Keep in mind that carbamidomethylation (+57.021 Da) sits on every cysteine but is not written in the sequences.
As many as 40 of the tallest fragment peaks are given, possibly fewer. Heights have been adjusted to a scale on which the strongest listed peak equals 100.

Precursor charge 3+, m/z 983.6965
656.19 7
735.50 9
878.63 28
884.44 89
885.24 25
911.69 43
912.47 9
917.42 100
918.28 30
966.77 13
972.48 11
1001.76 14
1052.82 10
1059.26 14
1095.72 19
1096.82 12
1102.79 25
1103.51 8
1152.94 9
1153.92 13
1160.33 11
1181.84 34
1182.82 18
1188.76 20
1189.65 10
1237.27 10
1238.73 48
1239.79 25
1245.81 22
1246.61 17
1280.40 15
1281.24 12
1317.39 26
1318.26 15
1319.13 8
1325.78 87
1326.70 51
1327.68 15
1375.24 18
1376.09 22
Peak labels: nothing assigned
Best match: no peptide assigned
Observed mass: 2948.068 Da

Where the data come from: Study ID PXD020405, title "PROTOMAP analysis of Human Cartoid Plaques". The sample was obtained from Homo sapiens. Experimental condition: material: carotid atherosclerotic plaque tissue; clinical group: carotid atherosclerosis; method: SDS-PAGE in-gel tryptic digest, label-free LC-MS/MS; fraction: gel band 5. The digest was prepared with trypsin. Which fragmentation method? CID. The fragment scans are low resolution (about ±0.5 m/z).